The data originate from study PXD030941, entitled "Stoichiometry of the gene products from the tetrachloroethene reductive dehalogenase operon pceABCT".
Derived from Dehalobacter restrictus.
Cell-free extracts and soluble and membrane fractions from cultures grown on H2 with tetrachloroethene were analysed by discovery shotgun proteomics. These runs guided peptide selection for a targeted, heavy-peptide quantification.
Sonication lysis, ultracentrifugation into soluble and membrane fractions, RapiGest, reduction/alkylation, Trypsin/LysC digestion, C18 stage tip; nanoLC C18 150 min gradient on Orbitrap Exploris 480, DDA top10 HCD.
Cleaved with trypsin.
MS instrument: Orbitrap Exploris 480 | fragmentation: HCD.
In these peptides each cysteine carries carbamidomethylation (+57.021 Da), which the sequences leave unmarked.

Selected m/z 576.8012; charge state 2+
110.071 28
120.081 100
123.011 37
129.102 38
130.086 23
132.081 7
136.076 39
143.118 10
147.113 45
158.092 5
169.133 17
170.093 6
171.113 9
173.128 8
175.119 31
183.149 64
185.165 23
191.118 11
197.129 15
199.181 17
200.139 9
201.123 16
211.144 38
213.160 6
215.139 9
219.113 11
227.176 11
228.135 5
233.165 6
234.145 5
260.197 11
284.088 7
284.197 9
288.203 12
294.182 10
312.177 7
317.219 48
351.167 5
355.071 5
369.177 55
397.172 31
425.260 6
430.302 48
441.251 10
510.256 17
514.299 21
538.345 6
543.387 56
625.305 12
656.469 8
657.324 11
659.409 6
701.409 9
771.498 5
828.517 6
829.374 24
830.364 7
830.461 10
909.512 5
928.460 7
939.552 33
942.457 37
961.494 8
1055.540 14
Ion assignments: 120.081 (immonium F), 129.102 (y1-H2O+), 130.086 (y1-NH3+), 147.113 (y1+), 183.149 (a2+), 211.144 (b2+), 284.197 (LLG internal), 294.182 (y2+), 441.251 (y3+), 657.324 (y5+), 829.374 (y7+), 942.457 (y8+), 1055.540 (y9+)
Likeliest peptide: PLLGDTDFFK 0.99
Modified residues: none | Error: +1.4 ppm | Matched intensity: 35% | Precursor neutral mass: 1151.588 Da | Order not shown by the fragments: G4-D5, T6-D7